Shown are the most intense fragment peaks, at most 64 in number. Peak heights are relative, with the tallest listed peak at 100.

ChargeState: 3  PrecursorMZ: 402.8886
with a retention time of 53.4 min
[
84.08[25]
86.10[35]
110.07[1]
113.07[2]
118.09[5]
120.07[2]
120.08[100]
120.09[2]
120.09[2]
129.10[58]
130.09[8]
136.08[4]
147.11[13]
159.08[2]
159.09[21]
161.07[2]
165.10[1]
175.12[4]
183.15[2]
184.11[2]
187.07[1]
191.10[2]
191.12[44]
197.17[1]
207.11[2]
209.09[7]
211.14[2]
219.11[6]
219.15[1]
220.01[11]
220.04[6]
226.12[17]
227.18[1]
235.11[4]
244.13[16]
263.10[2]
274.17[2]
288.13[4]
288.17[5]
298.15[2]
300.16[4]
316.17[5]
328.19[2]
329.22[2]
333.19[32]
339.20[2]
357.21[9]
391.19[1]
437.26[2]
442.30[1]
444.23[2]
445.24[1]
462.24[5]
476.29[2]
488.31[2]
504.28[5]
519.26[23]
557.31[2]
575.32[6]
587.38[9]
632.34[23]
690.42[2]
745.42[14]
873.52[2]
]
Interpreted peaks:
84.08	immonium K-NH3
86.10	immonium L/I
120.08	immonium F
129.10	y1-H2O
130.09	y1-NH3
147.11	y1
159.08	internal GE-CO
159.09	immonium W
187.07	internal GE
191.12	a2
219.11	b2
227.18	internal II
235.11	internal FD-CO
244.13	internal DK
263.10	internal FD
300.16	internal IGE
316.17	y2-NH3
333.19	y2
357.21	internal DKI
391.19	internal FDK
437.26	y7^2
444.23	b4-H2O
462.24	b4
504.28	internal FDKI
519.26	y4
557.31	b5-H2O
575.32	b5
632.34	y5
745.42	b7
873.52	y7
Top candidate: AFDKIIGEWK, 99%
Formula: C58H87N13O15; Calculated mass: 1205.6445 Da; Matched intensity: 80%; Precursor neutral mass: 1205.644 Da; Stretches of unproven order: A1-F2

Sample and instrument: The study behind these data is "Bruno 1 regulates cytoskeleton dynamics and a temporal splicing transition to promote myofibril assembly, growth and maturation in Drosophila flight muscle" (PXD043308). The material is from Drosophila melanogaster. Sample conditions: material: flight muscle. For digestion, trypsin was used. Fragment spectra were generated by HCD and measured on Q Exactive HF.